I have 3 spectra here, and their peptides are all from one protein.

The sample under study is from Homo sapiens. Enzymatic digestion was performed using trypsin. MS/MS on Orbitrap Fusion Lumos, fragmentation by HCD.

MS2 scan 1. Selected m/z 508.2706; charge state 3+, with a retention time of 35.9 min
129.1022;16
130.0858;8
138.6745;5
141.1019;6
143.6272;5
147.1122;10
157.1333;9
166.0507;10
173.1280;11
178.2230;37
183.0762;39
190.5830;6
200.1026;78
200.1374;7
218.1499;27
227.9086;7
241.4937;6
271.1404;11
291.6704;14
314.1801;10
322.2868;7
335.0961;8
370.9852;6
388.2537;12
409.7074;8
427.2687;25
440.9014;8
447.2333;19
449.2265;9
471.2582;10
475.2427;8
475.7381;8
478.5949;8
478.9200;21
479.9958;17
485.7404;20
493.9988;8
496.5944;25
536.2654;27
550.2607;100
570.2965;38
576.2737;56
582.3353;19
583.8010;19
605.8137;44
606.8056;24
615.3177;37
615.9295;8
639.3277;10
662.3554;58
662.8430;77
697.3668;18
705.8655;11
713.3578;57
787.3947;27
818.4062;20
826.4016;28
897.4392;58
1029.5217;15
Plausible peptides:
1. AQLAK[+114.0429]AEDGHAVAK: 99%
Marked peaks:
b2: 200.1026
y9: 897.4392
y12(2+): 662.3554
y11(2+): 605.8137
b2-NH3: 183.0762
y10(2+): 570.2965
y8: 826.4016
y2: 218.1499
internal LAK[+114.0429]: 427.2687
y6: 582.3353
y7: 697.3668
y1-H2O: 129.1022
y6(2+): 291.6704
y4: 388.2537
y1: 147.1122
y9(2+): 449.2265
y1-NH3: 130.0858
y2-H2O: 200.1374

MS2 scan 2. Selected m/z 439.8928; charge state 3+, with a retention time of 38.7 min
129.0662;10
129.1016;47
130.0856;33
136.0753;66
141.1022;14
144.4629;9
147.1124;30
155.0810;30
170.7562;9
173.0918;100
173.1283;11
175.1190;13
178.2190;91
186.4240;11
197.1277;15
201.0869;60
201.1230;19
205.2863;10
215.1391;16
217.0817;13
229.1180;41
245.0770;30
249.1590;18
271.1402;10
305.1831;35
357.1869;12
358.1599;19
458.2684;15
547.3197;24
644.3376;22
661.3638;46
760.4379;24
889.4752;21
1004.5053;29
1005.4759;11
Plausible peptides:
1. AELDEVNK[+114.0429]SAK: 99%
Marked peaks:
a2: 173.0918
b2: 201.0869
y1-H2O: 129.1016
y5: 661.3638
internal LD: 229.1180
y3: 305.1831
y1-NH3: 130.0856
y1: 147.1124
internal DE: 245.0770
y8: 1004.5053
y4: 547.3197
y6: 760.4379
y5-NH3: 644.3376
y7: 889.4752
y2-NH3: 201.1230
internal ELD: 358.1599
internal DE-CO: 217.0817
internal NK[+114.0429]: 357.1869

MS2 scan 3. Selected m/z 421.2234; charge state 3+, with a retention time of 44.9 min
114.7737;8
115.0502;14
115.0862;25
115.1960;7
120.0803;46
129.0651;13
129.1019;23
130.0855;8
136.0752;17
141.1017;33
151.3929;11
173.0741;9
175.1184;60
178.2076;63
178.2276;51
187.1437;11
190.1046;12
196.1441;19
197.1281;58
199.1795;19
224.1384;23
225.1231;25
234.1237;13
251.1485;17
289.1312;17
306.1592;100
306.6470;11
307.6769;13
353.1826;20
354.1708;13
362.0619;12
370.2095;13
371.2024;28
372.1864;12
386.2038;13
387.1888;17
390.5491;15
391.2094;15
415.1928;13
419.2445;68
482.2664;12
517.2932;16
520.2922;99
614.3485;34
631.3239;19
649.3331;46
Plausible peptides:
1. QLEK[+114.0429]ETLMR: 99%
Marked peaks:
y2: 306.1592
y4: 520.2922
y3: 419.2445
y1: 175.1184
y5: 649.3331
b2-NH3: 225.1231
b2-H2O: 224.1384
b3-H2O: 353.1826
y5-H2O: 631.3239
y2-NH3: 289.1312
b3-NH3: 354.1708
internal EK[+114.0429]: 372.1864

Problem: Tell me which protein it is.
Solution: Lamin-B2 (LMNB2, Q03252).

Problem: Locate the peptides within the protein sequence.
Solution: AELDEVNKSAK (126-136), AQLAKAEDGHAVAK (182-195), QLEKETLMR (197-205).

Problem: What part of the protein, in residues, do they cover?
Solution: In residues: 34 of 620, or 5%.